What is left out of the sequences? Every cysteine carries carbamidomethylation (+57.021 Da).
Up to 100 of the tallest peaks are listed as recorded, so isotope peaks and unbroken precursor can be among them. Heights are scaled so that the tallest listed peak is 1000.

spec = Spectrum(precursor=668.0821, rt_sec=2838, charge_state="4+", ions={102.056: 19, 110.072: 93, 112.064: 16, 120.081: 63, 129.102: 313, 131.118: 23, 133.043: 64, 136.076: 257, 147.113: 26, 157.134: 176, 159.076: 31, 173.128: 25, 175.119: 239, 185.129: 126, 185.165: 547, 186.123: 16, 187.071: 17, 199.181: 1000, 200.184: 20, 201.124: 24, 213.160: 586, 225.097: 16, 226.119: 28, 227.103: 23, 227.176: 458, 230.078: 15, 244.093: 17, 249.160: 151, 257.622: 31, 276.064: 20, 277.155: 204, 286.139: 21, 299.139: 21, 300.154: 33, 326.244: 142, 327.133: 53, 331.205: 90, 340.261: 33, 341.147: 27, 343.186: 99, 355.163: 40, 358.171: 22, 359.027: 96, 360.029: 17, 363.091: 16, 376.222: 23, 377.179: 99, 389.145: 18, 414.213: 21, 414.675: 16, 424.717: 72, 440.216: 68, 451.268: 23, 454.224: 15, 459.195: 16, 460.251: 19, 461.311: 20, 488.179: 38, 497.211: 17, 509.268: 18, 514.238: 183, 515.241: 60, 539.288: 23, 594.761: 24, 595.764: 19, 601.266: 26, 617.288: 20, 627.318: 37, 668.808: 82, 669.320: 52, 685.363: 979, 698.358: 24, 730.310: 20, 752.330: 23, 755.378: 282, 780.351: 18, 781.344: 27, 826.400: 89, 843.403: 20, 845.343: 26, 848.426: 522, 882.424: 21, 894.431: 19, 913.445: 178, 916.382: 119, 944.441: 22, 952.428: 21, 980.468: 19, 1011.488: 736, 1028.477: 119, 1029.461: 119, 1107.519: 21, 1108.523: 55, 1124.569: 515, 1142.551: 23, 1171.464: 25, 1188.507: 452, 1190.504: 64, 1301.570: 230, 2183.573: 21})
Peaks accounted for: 199.181 (a2); 227.176 (b2); 1188.507 (y11); 755.378 (y7); 175.119 (y1); 1301.570 (y12); 514.238 (y4); 913.445 (y9); 1028.477 (y10); 377.179 (y3); 110.072 (imm(H)); 133.043 (imm(C(cam))); 515.241 (y4 13C); 488.179 (int. PENM(ox)); 627.318 (y5); 340.261 (b3); 300.154 (int. LAD); 257.622 (y4²⁺); 781.344 (y14²⁺); 341.147 (int. PEN); 601.266 (int. PENM(ox)I); 1171.464 (y11-NH3); 594.761 (y11²⁺); 698.358 (y6); 376.222 (b8-NH3²⁺); 358.171 (int. DGGK); 200.184 (a2 13C); 102.056 (imm(E)); 497.211 (y4-NH3); 244.093 (int. ADG); 230.078 (int. DGG)
Best hit: LILADGGKPENM(ox)IICDSAGALHSDR, high, 99%
Modified residues: oxidation on M12
Formula: C111H185N33O39S2
Error: +1.6 ppm
Share of listed intensity explained: 35%
Source protein: Malate dehydrogenase (TPE_1890, S6A8T0)
Precursor neutral mass: 2668.299 Da
Order not fixed by the main ion series: A4-N11, M12-I13, S17-A18, S23-D24
Probably mixed in: LVIYYPQEVGR (2+), giving 213.160 (b2); 326.244 (b3); 460.251 (y4); 685.363 (y6); 848.426 (y7); 1011.488 (y8); 1124.569 (y9)

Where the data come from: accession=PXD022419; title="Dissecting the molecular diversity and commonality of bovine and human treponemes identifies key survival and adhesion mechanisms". The digest was prepared with trypsin. What were the spectra measured on? Q Exactive.